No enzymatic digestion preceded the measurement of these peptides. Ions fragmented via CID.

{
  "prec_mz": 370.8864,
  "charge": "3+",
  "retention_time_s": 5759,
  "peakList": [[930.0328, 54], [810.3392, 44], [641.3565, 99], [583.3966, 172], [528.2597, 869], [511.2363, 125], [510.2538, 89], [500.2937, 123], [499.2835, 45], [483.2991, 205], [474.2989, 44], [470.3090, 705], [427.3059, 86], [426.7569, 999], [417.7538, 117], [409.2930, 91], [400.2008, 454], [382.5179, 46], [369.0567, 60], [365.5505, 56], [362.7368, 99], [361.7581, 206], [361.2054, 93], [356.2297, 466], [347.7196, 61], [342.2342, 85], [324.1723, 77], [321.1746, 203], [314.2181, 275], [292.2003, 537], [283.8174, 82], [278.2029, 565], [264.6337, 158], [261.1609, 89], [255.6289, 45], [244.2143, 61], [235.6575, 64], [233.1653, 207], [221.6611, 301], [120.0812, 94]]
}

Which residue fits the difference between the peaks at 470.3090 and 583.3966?
A residue mass of 113.0841, that of leucine or isoleucine (L/I), matches the observed gap of 113.0876.

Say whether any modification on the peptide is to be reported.
Modifications to report: none.

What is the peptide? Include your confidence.
IRTVIQIHM
Confidence: 0.98

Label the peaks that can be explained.
235.6575 → b_4 2+
264.6337 → y_4 2+
292.2003 → b_5 2+
321.1746 → y_5 2+
347.7196 → b_6-NH3 2+
356.2297 → b_6 2+
400.2008 → y_3
470.3090 → b_4
499.2835 → y_8 2+
511.2363 → y_4-NH3
528.2597 → y_4
583.3966 → b_5

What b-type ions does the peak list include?
b4, b5 and b6.

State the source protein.
ATP-dependent RNA helicase DHX15 (DHX15, O43143), residues 336 to 344.